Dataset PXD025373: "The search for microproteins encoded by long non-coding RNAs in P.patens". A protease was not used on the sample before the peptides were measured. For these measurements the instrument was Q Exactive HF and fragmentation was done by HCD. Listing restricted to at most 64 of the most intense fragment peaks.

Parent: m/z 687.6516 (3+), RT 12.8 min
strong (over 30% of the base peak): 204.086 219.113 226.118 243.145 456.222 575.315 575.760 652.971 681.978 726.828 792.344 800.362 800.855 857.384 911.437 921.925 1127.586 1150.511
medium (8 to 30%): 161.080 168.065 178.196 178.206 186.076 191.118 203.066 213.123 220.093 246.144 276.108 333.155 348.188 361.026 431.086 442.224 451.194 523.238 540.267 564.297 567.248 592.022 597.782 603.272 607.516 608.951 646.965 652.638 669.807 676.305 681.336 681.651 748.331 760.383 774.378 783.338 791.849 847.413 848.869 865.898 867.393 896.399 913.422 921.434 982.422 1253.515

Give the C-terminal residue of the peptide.
Serine, i.e. S.

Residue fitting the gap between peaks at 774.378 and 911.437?
The distance between the peaks is 137.059, which fits the residue mass of histidine (H), 137.059.

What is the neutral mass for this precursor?
From (m/z − 1.00728) × 3 we get 2059.933 Da.

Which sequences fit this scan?
FANKPSEHPADSGNFNKNS (confidence 99%)

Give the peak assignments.
mz,ion
191.118,a_2
203.066,y_2-NH3
219.113,b_2
220.093,y_2
243.145,int. NK
333.155,b_3
348.188,y_3
451.194,int. PSEH
456.222,b_8^2+
540.267,b_10^2+
567.248,y_11-NH3^2+
575.760,y_11^2+
597.782,b_11^2+
669.807,b_13^2+
681.651,prec-H2O^3+
681.978,prec-NH3^3+
726.828,b_14^2+
774.378,b_7
791.849,b_15-NH3^2+
792.344,y_15-NH3^2+
800.362,b_15^2+
800.855,y_15^2+
848.869,b_16-NH3^2+
857.384,b_16^2+
867.393,y_8
911.437,b_8
921.434,b_17^2+
921.925,y_17^2+
982.422,y_9
1150.511,y_11

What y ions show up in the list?
y2, y3, y8, y9, y11, y15 and y17.

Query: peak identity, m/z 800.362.
m/z 800.362 is b_15^2+: the first 15 residues (FANKPSEHPADSGNF), charge 2+.

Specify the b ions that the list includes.
b2, b3, b7, b8, b10, b11, b13, b14, b15, b16 and b17.